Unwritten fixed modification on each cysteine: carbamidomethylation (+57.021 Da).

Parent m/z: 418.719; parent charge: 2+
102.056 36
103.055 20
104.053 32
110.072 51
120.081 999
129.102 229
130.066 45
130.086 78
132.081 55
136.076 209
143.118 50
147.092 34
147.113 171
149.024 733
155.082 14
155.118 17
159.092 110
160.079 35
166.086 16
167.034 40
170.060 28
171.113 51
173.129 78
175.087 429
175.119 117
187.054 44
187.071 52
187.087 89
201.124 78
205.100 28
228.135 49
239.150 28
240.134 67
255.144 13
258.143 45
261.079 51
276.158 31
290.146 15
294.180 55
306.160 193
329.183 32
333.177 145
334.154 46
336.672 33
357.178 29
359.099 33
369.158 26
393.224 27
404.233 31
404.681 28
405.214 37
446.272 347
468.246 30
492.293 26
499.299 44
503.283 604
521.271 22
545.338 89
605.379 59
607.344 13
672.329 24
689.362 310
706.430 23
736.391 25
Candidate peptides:
1. FWGLGEK: very likely
PTMs: none | Molecular formula: C41H57N9O10 | Cleavages seen: 5 of 6 | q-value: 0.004 | Protein match: Thioredoxin, putative (Tb04.1H19.870, Q584E2) | Protein's organism: Trypanosoma brucei | Precursor neutral mass: 835.423 Da | Residues whose order the peaks leave open: G3-L4
Fragment matches: y1 +K at 147.113; y2 +E at 276.158; y3 +G at 333.177; y5 +GL at 503.283; y6 +W at 689.362; b2 +FW at 334.154; y1-H2O at 129.102; y1-NH3 at 130.086; y2-H2O at 258.143; y6-NH3 at 672.329; y6-NH3²⁺ at 336.672; a2 at 306.160; int(GL-CO) at 143.118; int(GL) at 171.113; int(GE) at 187.071; int(GLG) at 228.135; int(GLGE) at 357.178; immonium E at 102.056; immonium F at 120.081; immonium W at 159.092

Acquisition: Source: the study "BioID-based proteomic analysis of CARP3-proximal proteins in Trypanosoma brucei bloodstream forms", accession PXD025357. Taxon: Trypanosoma brucei. Conditions of this sample: material: cells; time: bloodstream form. The enzyme used for digestion was trypsin. What were the spectra measured on? Q Exactive. Note that fragments of known charge are reported as if singly charged.